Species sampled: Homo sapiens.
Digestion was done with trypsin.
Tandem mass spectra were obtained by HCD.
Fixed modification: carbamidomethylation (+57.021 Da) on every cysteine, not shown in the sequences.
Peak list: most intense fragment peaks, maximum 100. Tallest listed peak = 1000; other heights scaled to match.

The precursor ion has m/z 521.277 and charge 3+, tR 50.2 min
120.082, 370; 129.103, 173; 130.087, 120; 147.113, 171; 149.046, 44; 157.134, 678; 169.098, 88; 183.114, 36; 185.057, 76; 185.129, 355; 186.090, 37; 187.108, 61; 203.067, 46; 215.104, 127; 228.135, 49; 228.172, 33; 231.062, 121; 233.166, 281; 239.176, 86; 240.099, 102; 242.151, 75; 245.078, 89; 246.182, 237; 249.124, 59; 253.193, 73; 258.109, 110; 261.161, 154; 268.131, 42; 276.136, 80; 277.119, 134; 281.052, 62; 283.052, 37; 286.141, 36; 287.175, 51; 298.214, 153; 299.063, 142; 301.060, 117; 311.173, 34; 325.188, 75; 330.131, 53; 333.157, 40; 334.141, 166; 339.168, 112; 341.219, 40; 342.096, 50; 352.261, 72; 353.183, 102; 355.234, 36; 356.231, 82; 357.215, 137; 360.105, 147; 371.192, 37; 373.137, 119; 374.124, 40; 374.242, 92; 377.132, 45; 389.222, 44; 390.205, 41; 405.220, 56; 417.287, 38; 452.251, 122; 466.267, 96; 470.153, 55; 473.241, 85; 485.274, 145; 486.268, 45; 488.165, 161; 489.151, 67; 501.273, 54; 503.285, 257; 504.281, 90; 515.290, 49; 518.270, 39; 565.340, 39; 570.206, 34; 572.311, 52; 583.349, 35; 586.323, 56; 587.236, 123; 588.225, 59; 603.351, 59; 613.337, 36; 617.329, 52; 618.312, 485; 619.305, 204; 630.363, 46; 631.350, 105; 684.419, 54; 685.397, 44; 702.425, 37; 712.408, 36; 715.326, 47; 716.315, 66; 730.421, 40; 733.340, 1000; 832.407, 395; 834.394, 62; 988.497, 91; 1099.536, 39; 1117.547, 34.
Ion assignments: 147.113 y1 +K | 246.182 y2 +V | 374.242 y3 +Q | 503.285 y4 +E | 618.312 y5 +D | 733.340 y6 +D | 832.407 y7 +V | 988.497 y9 +GV | 1117.547 y10 +Q(+0.98) | 185.129 b2 +AL | 298.214 b3 +L | 631.350 b6 +FQ(+0.98)G | 730.421 b7 +V | 129.103 y1-H2O | 130.087 y1-NH3 | 228.172 y2-H2O | 356.231 y3-H2O | 357.215 y3-NH3 | 485.274 y4-H2O | 715.326 y6-H2O | 716.315 y6-NH3 | 1099.536 y10-H2O | 613.337 b6-H2O | 712.408 b7-H2O | 157.134 a2 | 603.351 a6 | 702.425 a7 | 187.108 int VD-CO | 203.067 int DD-CO | 215.104 int VD | 228.135 int QV | 231.062 int DD | 233.166 int LF-CO | 240.099 int EQ-H2O | 245.078 int DE | 249.124 int FQ(+0.98)-CO | 258.109 int EQ | 261.161 int LF | 277.119 int FQ(+0.98) | 286.141 int Q(+0.98)GV | 330.131 int VDD | 334.141 int FQ(+0.98)G | 342.096 int DDE-H2O | 360.105 int DDE | 371.192 int GVVD | 373.137 int DEQ | 390.205 int LFQ(+0.98) | 488.165 int DDEQ | 120.082 immonium F
Putative peptide: ALLFQ(+0.98)GVVDDEQVK
Conf.: 99%
Modified residues: deamidation on Q5
Molecular formula: C70H112N16O24
Calculated mass: 1560.8035 Da
Explained intensity: 70%
Cleavages seen: 12 of 13
From protein: Protein-arginine deiminase type-3 (PADI3, Q9ULW8)
Order taken from the database: A1-L2